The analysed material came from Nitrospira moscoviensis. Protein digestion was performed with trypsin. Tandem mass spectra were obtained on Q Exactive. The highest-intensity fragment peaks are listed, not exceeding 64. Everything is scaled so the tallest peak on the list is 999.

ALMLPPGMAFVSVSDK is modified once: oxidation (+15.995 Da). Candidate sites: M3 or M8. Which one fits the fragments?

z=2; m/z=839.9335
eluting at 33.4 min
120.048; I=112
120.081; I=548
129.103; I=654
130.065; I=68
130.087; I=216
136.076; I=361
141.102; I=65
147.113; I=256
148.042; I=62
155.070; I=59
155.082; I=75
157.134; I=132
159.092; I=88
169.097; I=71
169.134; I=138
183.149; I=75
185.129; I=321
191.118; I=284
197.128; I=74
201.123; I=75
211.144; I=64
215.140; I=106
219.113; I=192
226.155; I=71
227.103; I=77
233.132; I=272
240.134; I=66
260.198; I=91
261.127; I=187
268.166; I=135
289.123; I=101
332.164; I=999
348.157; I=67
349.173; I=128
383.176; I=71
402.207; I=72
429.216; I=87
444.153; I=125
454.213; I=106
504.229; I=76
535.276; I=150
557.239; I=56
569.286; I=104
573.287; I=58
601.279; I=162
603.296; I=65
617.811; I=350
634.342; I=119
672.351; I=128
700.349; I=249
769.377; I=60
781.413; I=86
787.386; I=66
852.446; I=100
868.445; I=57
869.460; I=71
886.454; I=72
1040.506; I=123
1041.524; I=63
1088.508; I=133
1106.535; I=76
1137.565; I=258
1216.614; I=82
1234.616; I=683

ion(s): b3 at 332.164, y12^2+ at 617.811 and y12 at 1234.616 | fits: M3 | does not fit: M8. site: M3 | peptide: ALM(ox)LPPGMAFVSVSDK.

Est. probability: 99%
Assignments: 120.081 -> immonium F, 129.103 -> y1-18, 130.087 -> y1-17, 147.113 -> y1, 155.082 -> int PG, 157.134 -> a2, 183.149 -> int LP-28, 185.129 -> b2, 191.118 -> int AF-28, 211.144 -> int LP, 219.113 -> int AF, 233.132 -> int LM(ox)-28, 261.127 -> int LM(ox), 268.166 -> b3-64, 332.164 -> b3, 349.173 -> y3, 383.176 -> int PPGM, 454.213 -> int PPGMA, 504.229 -> int PGMAF, 535.276 -> y5, 569.286 -> y11^2+, 601.279 -> int PPGMAF, 603.296 -> int PGMAFV, 617.811 -> y12^2+, 634.342 -> y6, 781.413 -> y7, 852.446 -> y8, 1040.506 -> y10, 1137.565 -> y11, 1216.614 -> y12-18, 1234.616 -> y12